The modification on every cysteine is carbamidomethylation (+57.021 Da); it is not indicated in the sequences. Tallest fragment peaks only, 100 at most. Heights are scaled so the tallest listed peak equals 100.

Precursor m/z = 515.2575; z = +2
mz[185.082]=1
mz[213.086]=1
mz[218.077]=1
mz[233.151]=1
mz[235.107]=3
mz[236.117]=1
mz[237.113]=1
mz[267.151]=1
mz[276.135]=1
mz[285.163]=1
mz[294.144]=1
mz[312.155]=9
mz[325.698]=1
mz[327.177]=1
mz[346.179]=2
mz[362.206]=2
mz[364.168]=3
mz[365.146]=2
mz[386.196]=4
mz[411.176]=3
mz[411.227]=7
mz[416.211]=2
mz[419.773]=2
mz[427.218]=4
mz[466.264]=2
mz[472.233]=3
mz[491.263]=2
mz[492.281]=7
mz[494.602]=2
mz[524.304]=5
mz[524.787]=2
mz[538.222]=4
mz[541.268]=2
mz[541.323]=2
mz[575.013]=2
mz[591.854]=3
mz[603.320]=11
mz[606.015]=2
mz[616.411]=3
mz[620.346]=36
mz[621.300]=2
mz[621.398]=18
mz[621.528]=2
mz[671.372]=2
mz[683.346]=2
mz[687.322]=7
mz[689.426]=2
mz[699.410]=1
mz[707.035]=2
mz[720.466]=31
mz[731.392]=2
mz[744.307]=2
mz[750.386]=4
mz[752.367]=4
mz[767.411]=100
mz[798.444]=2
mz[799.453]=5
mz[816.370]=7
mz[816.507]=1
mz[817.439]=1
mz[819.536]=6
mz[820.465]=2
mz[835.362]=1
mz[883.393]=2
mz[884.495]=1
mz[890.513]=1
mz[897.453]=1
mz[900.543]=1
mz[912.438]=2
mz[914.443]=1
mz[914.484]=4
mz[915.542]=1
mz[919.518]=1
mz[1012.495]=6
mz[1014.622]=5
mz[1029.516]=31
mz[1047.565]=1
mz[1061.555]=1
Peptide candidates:
1) DFFQK[hydroxyisobutyryl]MK: low, 50%
2) DFFQKMK[hydroxyisobutyryl]: very low, 35%
Protein: Glyoxylate reductase/hydroxypyruvate reductase (Grhpr, Q91Z53)
Residues: 229-235
Protein's organism: Mus musculus
Measured neutral mass: 1028.500 Da
What each peak is, taking the likeliest candidate:
m/z 767.411: y5
m/z 620.346: y4
m/z 603.320: y4-NH3
m/z 492.281: y3
m/z 752.367: b5
m/z 914.484: y6
m/z 538.222: b4
m/z 750.386: y5-NH3
m/z 235.107: a2
m/z 883.393: b6
m/z 346.179: int. K[hydroxyisobutyryl]M
m/z 276.135: int. FQ
m/z 897.453: y6-NH3

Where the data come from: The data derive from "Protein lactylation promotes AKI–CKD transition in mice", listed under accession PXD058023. The origin of the sample is Mus musculus. Protease: trypsin. Acquired on timsTOF Pro. Where isotope peaks gave a fragment's charge, it was converted to its singly charged m/z.